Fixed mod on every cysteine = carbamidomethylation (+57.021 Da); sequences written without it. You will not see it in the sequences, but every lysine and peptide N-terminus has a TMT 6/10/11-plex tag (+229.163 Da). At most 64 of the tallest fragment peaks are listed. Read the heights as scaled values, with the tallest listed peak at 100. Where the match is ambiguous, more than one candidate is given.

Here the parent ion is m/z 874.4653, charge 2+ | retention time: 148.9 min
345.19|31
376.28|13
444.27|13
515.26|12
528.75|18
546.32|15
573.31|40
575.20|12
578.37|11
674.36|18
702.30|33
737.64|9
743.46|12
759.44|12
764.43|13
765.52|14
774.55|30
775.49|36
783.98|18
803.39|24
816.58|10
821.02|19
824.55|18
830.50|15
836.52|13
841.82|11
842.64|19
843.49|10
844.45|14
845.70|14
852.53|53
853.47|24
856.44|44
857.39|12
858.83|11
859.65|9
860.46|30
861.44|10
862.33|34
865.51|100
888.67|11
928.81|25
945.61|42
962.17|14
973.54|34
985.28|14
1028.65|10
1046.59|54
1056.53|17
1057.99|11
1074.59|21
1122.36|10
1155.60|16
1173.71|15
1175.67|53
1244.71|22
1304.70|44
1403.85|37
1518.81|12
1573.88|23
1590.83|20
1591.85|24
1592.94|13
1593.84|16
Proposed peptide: DVEETGITVASLER
Reliability: confident
Modified residues: only the fixed ones
Precursor error: -2.4 ppm
Matched intensity: 52%
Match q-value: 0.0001
From protein: Zinc finger CCCH domain-containing protein 15 (Zc3h15, Q6U6G5)
Protein positions: 341-354
Organism: Rattus norvegicus
Matched peaks: 775.49 [y7], 888.67 [y8], 945.61 [y9], 1046.59 [y10], 1175.67 [y11], 1304.70 [y12], 1403.85 [y13], 345.19 [b1], 444.27 [b2], 573.31 [b3], 702.30 [b4], 803.39 [b5], 860.46 [b6], 973.54 [b7], 1074.59 [b8], 1173.71 [b9], 1244.71 [b10], 1573.88 [b13], 1028.65 [y10-18], 1056.53 [b8-18], 1155.60 [b9-18], 674.36 [y6 or a4], 865.51 [parent-18^2], 861.44 [b6 M+1]

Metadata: The material is from Rattus norvegicus. Recorded for this sample: strain: Han Wistar (RjHan:WI); time: 12 weeks on diet; diet: CDAA and CSAA animals mixed in one TMT plex. Digested with trypsin. The mass spectrometer used was Orbitrap Fusion Lumos, with CID as the fragmentation method. Low-resolution MS/MS; allow 0.5 m/z on fragment masses.